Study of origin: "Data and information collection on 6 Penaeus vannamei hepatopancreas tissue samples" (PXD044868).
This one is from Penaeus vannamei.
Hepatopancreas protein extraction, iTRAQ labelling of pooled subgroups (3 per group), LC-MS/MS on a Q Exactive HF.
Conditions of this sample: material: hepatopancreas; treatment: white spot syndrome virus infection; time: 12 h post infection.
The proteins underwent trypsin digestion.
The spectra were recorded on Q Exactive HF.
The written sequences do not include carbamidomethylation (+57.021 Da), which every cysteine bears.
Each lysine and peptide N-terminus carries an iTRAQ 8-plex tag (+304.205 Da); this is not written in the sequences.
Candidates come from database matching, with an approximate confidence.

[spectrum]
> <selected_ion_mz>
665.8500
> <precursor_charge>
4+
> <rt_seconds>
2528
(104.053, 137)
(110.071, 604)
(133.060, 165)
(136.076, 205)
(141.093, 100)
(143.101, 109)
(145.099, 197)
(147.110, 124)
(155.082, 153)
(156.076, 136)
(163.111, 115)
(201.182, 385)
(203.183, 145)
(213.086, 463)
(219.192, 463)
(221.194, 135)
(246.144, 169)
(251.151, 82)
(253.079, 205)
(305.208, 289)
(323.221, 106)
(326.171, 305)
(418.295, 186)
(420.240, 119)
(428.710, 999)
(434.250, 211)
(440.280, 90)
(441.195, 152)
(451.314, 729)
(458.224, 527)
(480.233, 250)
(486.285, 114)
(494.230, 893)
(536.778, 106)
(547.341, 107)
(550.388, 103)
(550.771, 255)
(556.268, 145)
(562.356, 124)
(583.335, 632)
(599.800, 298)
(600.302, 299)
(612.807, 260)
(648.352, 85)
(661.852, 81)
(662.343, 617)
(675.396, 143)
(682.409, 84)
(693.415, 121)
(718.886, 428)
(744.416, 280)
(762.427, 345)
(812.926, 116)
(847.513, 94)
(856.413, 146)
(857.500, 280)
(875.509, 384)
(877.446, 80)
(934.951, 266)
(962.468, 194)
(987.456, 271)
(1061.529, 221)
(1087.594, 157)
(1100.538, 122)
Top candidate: DENRYELVLMGEDVNQK
Conf.: 0.99
Molecular formula: C100[13C]14H186N30[15N]2O38S
Theoretical neutral mass: 2659.3737 Da
Precursor mass error: -1.0 ppm
Share of listed intensity explained: 21%
Bond coverage: 10 of 16
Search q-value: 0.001
From protein: Leucine-rich repeat-containing protein 47-like (C7M84_018891, A0A423SG83)
Position in protein: 46-62
Observed mass: 2659.371 Da
Fragment annotation: y1 = 451.314, b8++ = 662.343, b9++ = 718.886, b13++ = 934.951, b7++ = 612.807, Y immonium = 136.076, b6++ = 556.268, M immonium = 104.053, y2-NH3 = 562.356, y3 = 693.415, b1 = 420.240, b11++ = 812.926, b12++ = 877.446